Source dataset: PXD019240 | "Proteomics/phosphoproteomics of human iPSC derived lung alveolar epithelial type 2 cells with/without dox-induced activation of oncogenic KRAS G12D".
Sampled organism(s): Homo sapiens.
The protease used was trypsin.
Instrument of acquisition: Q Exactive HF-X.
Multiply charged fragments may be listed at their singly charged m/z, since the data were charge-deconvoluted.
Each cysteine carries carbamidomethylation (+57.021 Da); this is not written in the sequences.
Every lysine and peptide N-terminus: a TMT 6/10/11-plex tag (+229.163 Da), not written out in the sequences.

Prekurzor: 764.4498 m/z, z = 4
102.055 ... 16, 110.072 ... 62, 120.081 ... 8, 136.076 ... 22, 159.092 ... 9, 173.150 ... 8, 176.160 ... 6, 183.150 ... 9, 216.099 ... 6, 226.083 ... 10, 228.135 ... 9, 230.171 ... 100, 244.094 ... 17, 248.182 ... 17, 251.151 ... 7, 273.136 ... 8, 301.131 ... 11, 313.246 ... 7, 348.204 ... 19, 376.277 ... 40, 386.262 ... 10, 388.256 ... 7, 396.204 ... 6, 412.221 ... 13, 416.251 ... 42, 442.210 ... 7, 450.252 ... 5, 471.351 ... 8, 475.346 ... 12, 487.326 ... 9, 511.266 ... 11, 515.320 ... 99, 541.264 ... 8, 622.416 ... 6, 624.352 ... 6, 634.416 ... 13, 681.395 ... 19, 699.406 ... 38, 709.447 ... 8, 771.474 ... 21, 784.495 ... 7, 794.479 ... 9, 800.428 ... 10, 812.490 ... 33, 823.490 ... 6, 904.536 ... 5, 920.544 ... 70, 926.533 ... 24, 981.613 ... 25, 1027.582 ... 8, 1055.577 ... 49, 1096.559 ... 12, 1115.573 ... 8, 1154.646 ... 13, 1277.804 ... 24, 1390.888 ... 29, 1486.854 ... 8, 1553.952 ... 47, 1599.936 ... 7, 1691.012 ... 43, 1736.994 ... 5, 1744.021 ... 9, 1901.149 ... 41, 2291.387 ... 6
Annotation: [(102.055, "imm. E"), (110.072, "imm. H"), (120.081, "imm. F"), (136.076, "imm. Y"), (159.092, "imm. W"), (216.099, "NE-CO internal"), (226.083, "NE-H2O internal"), (228.135, "LN internal"), (230.171, "intact tag"), (244.094, "NE internal"), (251.151, "LH internal"), (273.136, "HY-CO internal"), (301.131, "HY internal"), (348.204, "PLH internal"), (376.277, "y1+"), (388.256, "a1+"), (412.221, "PSLN internal"), (416.251, "b1+"), (471.351, "LK internal"), (475.346, "y2+"), (487.326, "a2+"), (511.266, "PLHY internal"), (515.320, "b2+"), (541.264, "PSLNE internal"), (622.416, "y3+"), (624.352, "PLHYL internal"), (634.416, "YLK internal"), (681.395, "b4-H2O+"), (699.406, "b4+"), (709.447, "y4+"), (771.474, "HYLK internal"), (784.495, "a5+"), (794.479, "b5-H2O+"), (812.490, "b5+"), (823.490, "y5+"), (920.544, "y6+"), (926.533, "b6+"), (981.613, "PLHYLK internal"), (1027.582, "a7+"), (1055.577, "b7+"), (1154.646, "b8+"), (1277.804, "y7+"), (1390.888, "y8+"), (1553.952, "y9+"), (1691.012, "y10+"), (1901.149, "y12+")]
Match: WVPSLNEVPLHYLKPNSFVK [almost certain]
Molecular formula: C138[13C]12H231N30[15N]3O34
Precursor error: +0.9 ppm
Bonds covered: 17 of 19
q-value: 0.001
From protein: Mini-chromosome maintenance complex-binding protein (MCMBP, Q9BTE3)
Order not fixed by the main ion series: P3-S4, P9-L10